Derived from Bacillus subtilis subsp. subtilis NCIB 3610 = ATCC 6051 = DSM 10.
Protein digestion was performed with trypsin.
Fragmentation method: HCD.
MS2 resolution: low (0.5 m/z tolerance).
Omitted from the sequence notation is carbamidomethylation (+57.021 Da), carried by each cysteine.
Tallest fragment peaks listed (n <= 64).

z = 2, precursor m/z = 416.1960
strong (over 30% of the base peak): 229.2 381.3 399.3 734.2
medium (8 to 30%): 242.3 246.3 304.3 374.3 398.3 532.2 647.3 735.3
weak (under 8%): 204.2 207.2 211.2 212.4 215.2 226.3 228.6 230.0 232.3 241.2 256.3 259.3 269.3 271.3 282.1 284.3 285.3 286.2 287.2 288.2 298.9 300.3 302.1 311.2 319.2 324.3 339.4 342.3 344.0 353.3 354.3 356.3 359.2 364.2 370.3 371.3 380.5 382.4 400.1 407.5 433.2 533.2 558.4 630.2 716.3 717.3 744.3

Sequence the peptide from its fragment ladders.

At charge 2+, a precursor m/z of 416.1960 gives a neutral mass of 830.377 Da.

Starting from water plus a proton (19.018), the y series reads from the C-terminus:
y2 304.3: +285.3 = maybe E + R, or V + W; order not shown
y3 433.2: +128.9 = E
y4 532.2: +99.0 = V
y5 647.3: +115.1 = D
y6 734.2: +86.9 = S
MH+ minus the last y ion: 97.2 = P

For the b series, read from the N-terminus and start from a proton (1.007):
b? 300.3: +299.3 = maybe L/I + W; order not shown
b? 399.3: +99.0 = V
Last b -> MH+ - H2O (whole peptide): 414.1 = an open gap

From these steps alone: PSDVE[285.3].

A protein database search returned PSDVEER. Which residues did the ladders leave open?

The gap of 285.3 is ER, calculated 285.144.
Peptide mass: 830.377 Da (calculated).

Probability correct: 99%
Matched peaks:
ion	m/z
y2-H2O	286.2
b3	300.3
y2	304.3
a4	371.3
b4-H2O	381.3
b4-H2O iso1	382.4
b4	399.3
b4 iso1	400.1
y3	433.2
y4	532.2
y4 iso1	533.2
y5	647.3
y6-H2O	716.3
y6-H2O iso1	717.3
y6	734.2
y6 iso1	735.3